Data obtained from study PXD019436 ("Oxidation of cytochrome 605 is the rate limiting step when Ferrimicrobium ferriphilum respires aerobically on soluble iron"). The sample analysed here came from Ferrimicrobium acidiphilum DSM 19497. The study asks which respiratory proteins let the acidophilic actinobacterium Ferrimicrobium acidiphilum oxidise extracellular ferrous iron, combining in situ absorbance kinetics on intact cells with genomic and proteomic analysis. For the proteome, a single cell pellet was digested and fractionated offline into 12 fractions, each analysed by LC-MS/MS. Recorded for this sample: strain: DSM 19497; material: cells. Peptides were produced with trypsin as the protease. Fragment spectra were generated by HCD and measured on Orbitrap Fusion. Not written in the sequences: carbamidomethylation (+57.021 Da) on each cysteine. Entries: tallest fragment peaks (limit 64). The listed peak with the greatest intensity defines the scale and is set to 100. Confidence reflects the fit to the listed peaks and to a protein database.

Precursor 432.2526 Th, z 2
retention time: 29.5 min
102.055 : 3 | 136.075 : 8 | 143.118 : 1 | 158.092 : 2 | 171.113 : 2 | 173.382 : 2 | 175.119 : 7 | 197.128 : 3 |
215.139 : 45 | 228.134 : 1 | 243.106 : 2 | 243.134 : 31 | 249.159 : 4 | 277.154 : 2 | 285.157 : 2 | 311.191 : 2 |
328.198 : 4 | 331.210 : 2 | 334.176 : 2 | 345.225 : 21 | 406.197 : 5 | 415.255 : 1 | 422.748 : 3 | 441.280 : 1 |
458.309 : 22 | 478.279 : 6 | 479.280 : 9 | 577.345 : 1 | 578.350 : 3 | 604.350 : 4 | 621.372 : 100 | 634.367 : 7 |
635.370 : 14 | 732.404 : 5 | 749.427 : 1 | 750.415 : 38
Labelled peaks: 102.055 (immonium E), 136.075 (immonium Y), 143.118 (int(LG-CO)), 158.092 (y1-NH3), 171.113 (int(LG)), 175.119 (y1), 215.139 (a2), 243.134 (b2), 249.159 (int(YL-CO)), 277.154 (int(YL)), 311.191 (y5 2+), 328.198 (y3-NH3), 334.176 (int(YLG)), 345.225 (y3), 406.197 (b3), 441.280 (y4-NH3), 458.309 (y4), 604.350 (y5-NH3), 621.372 (y5), 732.404 (y6-H2O), 750.415 (y6)
Matches:
1. LEYLGLR (confidence 99%)
Mods: none; Formula: C40H66N10O11; Share of listed intensity explained: 85%; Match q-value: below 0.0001; Protein match: Tyrosine-protein phosphatase (iphP1, A0A0D8FT30); Residues: 55-61; Measured neutral mass: 862.491 Da; Order not shown by the fragments: G5-L6
Looks chimeric with: GGLGVFVGR, charge 2, m/z 431.25; its peaks: 228.134 (b3), 285.157 (b4), 331.210 (y3), 478.279 (y4), 577.345 (y5), 634.367 (y6)